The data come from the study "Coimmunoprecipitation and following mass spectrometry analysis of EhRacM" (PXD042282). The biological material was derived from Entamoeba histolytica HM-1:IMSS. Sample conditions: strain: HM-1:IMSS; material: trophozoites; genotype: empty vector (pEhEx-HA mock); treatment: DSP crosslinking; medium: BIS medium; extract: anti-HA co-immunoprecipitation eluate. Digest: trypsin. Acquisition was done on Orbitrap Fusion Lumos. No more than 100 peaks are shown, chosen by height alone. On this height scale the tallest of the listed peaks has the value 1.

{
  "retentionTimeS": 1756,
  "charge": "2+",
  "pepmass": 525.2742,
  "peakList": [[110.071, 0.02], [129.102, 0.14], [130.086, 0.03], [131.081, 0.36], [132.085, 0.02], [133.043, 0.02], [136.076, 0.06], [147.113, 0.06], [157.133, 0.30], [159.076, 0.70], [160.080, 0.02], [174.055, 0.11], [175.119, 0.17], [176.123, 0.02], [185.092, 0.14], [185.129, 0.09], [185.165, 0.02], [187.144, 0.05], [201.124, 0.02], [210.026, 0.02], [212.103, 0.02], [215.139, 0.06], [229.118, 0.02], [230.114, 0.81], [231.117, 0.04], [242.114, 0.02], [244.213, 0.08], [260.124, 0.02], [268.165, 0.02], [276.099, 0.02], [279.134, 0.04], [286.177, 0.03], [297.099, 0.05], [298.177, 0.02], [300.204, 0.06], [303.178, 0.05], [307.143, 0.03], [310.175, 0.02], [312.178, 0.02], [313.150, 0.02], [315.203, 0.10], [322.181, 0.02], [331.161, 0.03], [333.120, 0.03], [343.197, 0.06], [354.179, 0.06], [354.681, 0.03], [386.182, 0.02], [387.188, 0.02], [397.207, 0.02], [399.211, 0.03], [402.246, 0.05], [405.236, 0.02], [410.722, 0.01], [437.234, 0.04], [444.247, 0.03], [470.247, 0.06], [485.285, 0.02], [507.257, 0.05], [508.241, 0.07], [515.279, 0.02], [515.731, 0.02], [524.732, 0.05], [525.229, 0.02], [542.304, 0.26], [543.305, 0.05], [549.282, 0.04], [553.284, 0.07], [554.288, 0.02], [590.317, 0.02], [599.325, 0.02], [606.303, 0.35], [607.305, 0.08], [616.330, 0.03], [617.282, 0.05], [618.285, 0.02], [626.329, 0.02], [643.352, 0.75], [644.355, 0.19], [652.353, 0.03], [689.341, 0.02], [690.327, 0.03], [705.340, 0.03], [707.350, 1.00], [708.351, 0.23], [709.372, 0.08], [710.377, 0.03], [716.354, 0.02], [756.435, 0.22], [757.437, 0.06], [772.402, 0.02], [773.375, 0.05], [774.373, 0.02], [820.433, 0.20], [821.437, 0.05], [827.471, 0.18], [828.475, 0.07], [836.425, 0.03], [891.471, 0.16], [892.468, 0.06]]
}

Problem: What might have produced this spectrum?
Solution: SAAITGM(ox)VQR
Reliability: confident
Not ruled out: n/a

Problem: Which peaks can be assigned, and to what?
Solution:
mz,ion
175.119,y1
303.178,y2
402.246,y3
549.282,y4
606.303,y5
707.350,y6
354.179,y6^2
820.433,y7
410.722,y7^2
891.471,y8
159.076,b2
230.114,b3
343.197,b4
444.247,b5
485.285,y4-CH4SO
542.304,y5-CH4SO
643.352,y6-CH4SO
689.341,y6-H2O
690.327,y6-NH3
322.181,y6-CH4SO^2
756.435,y7-CH4SO
827.471,y8-CH4SO
437.234,y8-H2O^2
212.103,b3-H2O
131.081,a2
315.203,a4
157.133,int(AI-CO)
185.129,int(AI)
187.144,int(IT-CO)
215.139,int(IT)
268.165,int(AIT-H2O)
286.177,int(AIT)
132.085,a2 isotope
160.080,b2 isotope
176.123,y1 isotope
231.117,b3 isotope
354.681,y6^2 isotope
543.305,y5-CH4SO isotope
607.305,y5 isotope
644.355,y6-CH4SO isotope
708.351,y6 isotope
757.437,y7-CH4SO isotope
821.437,y7 isotope
828.475,y8-CH4SO isotope
892.468,y8 isotope

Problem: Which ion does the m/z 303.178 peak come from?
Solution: That's y2 at m/z 303.178, in other words the last 2 residues (QR), charge 1+.